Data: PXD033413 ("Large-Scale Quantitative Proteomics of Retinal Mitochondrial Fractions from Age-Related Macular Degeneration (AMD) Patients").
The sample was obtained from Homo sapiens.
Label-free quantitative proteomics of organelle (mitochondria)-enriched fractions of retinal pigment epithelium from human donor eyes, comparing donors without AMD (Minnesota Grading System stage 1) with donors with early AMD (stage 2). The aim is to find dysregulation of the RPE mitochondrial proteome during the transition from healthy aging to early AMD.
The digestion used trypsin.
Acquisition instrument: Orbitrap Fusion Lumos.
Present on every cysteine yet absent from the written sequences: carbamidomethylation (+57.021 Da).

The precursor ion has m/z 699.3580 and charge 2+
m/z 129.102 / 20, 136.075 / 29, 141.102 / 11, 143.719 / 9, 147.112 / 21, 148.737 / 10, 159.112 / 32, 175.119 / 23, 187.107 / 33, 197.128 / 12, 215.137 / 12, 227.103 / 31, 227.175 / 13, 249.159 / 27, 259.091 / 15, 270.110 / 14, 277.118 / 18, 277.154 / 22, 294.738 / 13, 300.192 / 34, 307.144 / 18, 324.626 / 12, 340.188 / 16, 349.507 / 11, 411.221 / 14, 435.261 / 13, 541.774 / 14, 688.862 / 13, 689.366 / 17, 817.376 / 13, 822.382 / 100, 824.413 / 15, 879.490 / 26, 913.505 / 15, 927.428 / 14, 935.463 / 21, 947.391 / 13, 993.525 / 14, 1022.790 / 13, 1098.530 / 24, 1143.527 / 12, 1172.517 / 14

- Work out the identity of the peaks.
  147.112 [y1+ +K], 307.144 [y2+ +C], 822.382 [y7+], 935.463 [y8+ +L], 1098.530 [y9+ +Y], 187.107 [b2+ +SV], 300.192 [b3+ +L], 129.102 [y1-H2O+], 159.112 [a2+], 270.110 [internal-PGD], 136.075 [imm. Y]

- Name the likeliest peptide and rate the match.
  SVLYLPGDFVCK - 99%

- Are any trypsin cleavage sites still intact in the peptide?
  No site was missed.

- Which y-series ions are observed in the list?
  y1, y2, y7, y8 and y9.

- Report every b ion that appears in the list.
  b2 and b3.

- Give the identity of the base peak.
  What appears at m/z 822.382 is y7+, namely the last 7 residues (PGDFVCK), charge 1+.